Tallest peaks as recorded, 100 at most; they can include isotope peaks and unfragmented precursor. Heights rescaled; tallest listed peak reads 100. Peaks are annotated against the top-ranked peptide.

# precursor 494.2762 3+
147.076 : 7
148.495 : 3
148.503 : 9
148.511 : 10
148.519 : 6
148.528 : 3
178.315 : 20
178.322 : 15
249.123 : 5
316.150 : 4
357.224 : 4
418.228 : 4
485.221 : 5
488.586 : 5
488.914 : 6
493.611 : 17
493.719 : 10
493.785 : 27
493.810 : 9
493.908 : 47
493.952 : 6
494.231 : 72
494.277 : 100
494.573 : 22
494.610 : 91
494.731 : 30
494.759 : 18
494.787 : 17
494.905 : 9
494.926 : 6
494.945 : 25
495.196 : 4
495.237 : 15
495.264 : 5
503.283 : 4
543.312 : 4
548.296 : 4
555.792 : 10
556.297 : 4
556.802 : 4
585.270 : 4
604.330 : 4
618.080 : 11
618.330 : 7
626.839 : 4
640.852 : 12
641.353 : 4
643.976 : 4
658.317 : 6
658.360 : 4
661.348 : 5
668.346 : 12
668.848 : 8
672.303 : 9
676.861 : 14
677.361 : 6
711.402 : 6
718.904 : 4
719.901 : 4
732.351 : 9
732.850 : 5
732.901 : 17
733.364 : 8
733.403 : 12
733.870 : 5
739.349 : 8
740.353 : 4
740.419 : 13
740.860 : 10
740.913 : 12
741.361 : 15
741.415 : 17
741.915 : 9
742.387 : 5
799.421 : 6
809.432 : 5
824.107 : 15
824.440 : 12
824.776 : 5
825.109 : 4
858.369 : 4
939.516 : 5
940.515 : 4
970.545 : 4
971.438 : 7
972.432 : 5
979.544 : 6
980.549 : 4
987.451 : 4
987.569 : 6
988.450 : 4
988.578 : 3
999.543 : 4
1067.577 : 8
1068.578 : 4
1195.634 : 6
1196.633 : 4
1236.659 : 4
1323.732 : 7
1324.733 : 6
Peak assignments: 555.792 -> y9++, 640.852 -> y11++, 543.312 -> z4, 979.544 -> z8, 604.330 -> z10++, 503.283 -> c5, 939.516 -> c9, 1067.577 -> c10, 1195.634 -> c11, 1323.732 -> c12, 980.549 -> z8+H, 494.277 -> prec+++, 740.913 -> prec++, 494.610 -> prec+++ isotope, 556.297 -> y9++ isotope, 556.802 -> y9++ 2nd isotope, 641.353 -> y11++ isotope, 741.415 -> prec++ isotope, 741.915 -> prec++ 2nd isotope, 940.515 -> c9 isotope, 1068.578 -> c10 isotope, 1196.633 -> c11 isotope, 1324.733 -> c12 isotope
Peptide call: LSGIDLPPEQQKR (99%)
Modified residues: none
Formula: C64H109N19O21
Theoretical neutral mass: 1479.8045 Da
Neutral mass: 1479.807 Da
Order taken from the database: L1-S2, L6-E9

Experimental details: The sample: organism: Homo sapiens; method: Orbitrap Fusion Lumos, trypsin digest, EThcD. The protease used was trypsin. Ions fragmented via EThcD.